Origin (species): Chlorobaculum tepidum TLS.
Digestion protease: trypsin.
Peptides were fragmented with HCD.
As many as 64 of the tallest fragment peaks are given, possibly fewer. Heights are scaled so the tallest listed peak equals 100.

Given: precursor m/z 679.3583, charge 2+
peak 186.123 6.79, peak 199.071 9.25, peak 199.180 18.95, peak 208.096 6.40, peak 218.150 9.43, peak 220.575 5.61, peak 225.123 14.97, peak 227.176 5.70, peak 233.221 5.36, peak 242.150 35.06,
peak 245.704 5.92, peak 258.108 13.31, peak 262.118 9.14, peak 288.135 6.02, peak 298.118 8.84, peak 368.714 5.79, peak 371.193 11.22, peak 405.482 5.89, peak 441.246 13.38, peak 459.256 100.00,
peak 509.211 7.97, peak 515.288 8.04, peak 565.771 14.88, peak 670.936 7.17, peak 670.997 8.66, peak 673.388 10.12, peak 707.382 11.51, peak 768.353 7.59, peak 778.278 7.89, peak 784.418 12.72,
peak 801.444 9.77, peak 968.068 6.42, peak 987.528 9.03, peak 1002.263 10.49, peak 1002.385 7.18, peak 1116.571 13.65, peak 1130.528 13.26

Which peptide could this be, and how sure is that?
IQEWQTIPGSAK - confident

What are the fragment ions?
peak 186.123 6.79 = ?, peak 199.071 9.25 = ?, peak 199.180 18.95 = ?, peak 208.096 6.40 = ?, peak 218.150 9.43 = y2, peak 220.575 5.61 = ?, peak 225.123 14.97 = b2-NH3, peak 227.176 5.70 = ?, peak 233.221 5.36 = ?, peak 242.150 35.06 = b2,
peak 245.704 5.92 = ?, peak 258.108 13.31 = internal QE, peak 262.118 9.14 = ?, peak 288.135 6.02 = ?, peak 298.118 8.84 = ?, peak 368.714 5.79 = ?, peak 371.193 11.22 = b3, peak 405.482 5.89 = ?, peak 441.246 13.38 = y5-H2O, peak 459.256 100.00 = y5,
peak 509.211 7.97 = ?, peak 515.288 8.04 = ?, peak 565.771 14.88 = ?, peak 670.936 7.17 = ?, peak 670.997 8.66 = ?, peak 673.388 10.12 = y7, peak 707.382 11.51 = ?, peak 768.353 7.59 = ?, peak 778.278 7.89 = ?, peak 784.418 12.72 = y8-NH3,
peak 801.444 9.77 = y8, peak 968.068 6.42 = ?, peak 987.528 9.03 = y9, peak 1002.263 10.49 = ?, peak 1002.385 7.18 = ?, peak 1116.571 13.65 = y10, peak 1130.528 13.26 = ?

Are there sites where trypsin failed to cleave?
There are none.

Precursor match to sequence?
m/z (calc) = 679.3592; error = -1.3 ppm.

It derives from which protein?
O-succinylbenzoic acid--CoA ligase (menE, Q8KBE0), residues 435 to 446.